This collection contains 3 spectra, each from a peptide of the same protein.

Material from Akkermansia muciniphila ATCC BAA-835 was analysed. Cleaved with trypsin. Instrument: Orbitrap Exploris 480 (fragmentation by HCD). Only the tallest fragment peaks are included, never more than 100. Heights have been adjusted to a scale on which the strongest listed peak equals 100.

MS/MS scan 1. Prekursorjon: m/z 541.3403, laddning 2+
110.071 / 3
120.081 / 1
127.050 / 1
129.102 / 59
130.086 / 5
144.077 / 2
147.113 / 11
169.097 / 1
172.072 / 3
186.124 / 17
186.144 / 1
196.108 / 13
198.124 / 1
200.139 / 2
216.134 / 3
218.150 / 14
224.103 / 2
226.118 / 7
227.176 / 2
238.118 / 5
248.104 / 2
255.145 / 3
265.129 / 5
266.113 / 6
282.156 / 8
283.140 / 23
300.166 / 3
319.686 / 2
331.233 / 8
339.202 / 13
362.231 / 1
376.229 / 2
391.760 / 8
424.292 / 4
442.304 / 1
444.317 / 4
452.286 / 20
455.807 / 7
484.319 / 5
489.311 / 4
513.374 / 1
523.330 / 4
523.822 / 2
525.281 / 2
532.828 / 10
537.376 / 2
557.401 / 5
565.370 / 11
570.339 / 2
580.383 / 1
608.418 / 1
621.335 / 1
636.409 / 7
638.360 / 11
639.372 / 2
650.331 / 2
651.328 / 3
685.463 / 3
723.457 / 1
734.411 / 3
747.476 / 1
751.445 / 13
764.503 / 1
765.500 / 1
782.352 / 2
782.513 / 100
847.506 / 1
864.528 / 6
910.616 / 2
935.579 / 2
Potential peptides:
#1 NGKPQLIIAK, probability 99%
Marked peaks:
129.102 → y1-18
130.086 → y1-17
144.077 → a2
147.113 → y1
172.072 → b2
186.124 → internal GK
198.124 → internal PQ-28
200.139 → y2-18
218.150 → y2
226.118 → internal PQ
227.176 → internal LI
282.156 → b3-18
283.140 → b3-17
300.166 → b3
319.686 → b6(2+)
331.233 → y3
339.202 → internal PQL
376.229 → b7(2+)
391.760 → y7(2+)
444.317 → y4
452.286 → internal PQLI
455.807 → y8(2+)
484.319 → y9(2+)
525.281 → b5
532.828 → parent-17(2+)
557.401 → y5
565.370 → internal PQLII
621.335 → b6-17
636.409 → internal PQLIIA
638.360 → b6
685.463 → y6
734.411 → b7-17
751.445 → b7
782.513 → y7
847.506 → b8-17
864.528 → b8
910.616 → y8

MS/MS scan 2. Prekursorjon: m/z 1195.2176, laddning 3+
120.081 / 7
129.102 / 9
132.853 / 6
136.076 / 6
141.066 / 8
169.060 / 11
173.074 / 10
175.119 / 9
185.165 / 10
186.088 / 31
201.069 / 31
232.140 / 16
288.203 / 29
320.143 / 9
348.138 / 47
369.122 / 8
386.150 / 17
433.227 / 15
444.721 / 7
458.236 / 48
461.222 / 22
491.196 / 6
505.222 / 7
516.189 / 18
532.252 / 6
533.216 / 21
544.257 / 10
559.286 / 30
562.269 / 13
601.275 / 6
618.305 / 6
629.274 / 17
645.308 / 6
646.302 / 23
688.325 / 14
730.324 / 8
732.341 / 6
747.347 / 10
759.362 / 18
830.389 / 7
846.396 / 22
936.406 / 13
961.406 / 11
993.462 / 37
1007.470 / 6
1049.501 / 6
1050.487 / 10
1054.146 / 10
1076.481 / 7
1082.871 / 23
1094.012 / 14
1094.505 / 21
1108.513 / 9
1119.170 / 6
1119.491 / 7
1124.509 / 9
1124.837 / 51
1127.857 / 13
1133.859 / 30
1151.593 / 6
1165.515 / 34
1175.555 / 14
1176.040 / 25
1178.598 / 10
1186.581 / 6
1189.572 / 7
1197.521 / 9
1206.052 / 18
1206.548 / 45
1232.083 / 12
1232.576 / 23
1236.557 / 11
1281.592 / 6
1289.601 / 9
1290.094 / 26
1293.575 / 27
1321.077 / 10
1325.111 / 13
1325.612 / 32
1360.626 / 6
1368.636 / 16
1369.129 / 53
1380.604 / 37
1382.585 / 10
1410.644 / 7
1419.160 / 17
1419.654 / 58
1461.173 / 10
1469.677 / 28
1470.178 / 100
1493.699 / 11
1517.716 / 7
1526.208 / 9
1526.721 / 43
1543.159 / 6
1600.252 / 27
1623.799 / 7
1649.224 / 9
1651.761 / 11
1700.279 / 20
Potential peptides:
#1 ANPCFLTTSADLYSSNKNYLSGAGDFSAETPEGR, probability 99%
Marked peaks:
120.081 → immonium F
136.076 → immonium Y
169.060 → b2-17
175.119 → y1
186.088 → b2
232.140 → y2
348.138 → internal PCF
369.122 → b4-17
386.150 → b4
458.236 → y4
461.222 → internal PCFL
505.222 → a5
516.189 → b5-17
533.216 → b5
559.286 → y5
562.269 → internal PCFLT
618.305 → a6
629.274 → b6-17
646.302 → b6
688.325 → y6
730.324 → b7-17
747.347 → b7
759.362 → y7
830.389 → b8-18
846.396 → y8
993.462 → y9
1050.487 → y20(2+)
1094.012 → y21(2+)
1094.505 → y21(2+) iso1
1165.515 → y11
1175.555 → y22(2+)
1232.083 → y23(2+)
1232.576 → y23(2+) iso1
1236.557 → y12
1289.601 → y24(2+)
1290.094 → y24(2+) iso1
1293.575 → y13
1325.111 → y25(2+)
1325.612 → y25(2+) iso1
1360.626 → b26-18(2+)
1368.636 → y26(2+)
1380.604 → y14
1410.644 → y27-17(2+)
1419.160 → y27(2+)
1461.173 → y28-17(2+)
1469.677 → y28(2+)
1493.699 → y15
1517.716 → y29-17(2+)
1526.208 → y29(2+)

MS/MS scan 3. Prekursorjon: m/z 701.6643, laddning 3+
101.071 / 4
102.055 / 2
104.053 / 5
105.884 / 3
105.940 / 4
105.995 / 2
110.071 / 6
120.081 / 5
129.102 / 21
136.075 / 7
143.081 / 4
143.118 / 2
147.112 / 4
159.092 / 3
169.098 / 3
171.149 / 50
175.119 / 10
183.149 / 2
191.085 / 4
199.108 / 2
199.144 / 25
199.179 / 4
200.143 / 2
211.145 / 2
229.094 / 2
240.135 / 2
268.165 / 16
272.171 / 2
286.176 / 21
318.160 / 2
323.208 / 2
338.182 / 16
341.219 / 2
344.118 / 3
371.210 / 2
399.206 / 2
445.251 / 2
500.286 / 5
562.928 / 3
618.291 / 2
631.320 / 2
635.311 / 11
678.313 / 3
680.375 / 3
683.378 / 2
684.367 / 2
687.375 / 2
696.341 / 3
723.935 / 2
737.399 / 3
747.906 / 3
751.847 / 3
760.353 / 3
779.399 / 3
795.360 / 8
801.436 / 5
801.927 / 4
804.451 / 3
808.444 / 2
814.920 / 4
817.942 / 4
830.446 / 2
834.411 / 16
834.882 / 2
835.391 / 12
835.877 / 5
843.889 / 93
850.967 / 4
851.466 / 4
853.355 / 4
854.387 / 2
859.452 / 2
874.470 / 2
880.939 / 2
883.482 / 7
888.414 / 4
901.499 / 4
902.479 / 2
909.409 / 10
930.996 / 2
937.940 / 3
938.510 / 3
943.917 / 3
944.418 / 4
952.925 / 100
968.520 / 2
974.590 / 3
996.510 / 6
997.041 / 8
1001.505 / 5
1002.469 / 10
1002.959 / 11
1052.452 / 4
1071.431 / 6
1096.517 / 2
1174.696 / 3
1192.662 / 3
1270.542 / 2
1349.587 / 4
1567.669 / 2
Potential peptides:
#1 VVSMPSFCRFDAQPAEYR, probability 99%
Marked peaks:
101.071 → immonium Q
102.055 → immonium E
104.053 → immonium M
120.081 → immonium F
136.075 → immonium Y
169.098 → internal PA
171.149 → a2
175.119 → y1
199.144 → b2
268.165 → b3-18
286.176 → b3
318.160 → y5(2+)
338.182 → y2
399.206 → b4-18
618.291 → y5-17
635.311 → y5
678.313 → y11(2+)
751.847 → y12(2+)
795.360 → y13(2+)
834.411 → y7
834.882 → y14-18(2+)
843.889 → y14(2+)
909.409 → y15(2+)
943.917 → y16-18(2+)
944.418 → y16-17(2+)
952.925 → y16(2+)

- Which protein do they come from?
  Transketolase (Amuc_0530, B2UNZ8).

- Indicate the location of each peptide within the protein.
  NGKPQLIIAK (247-256), ANPCFLTTSADLYSSNKNYLSGAGDFSAETPEGR (383-416), VVSMPSFCRFDAQPAEYR (592-609).

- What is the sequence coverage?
  Coverage by residue: 62 of 677 (9%).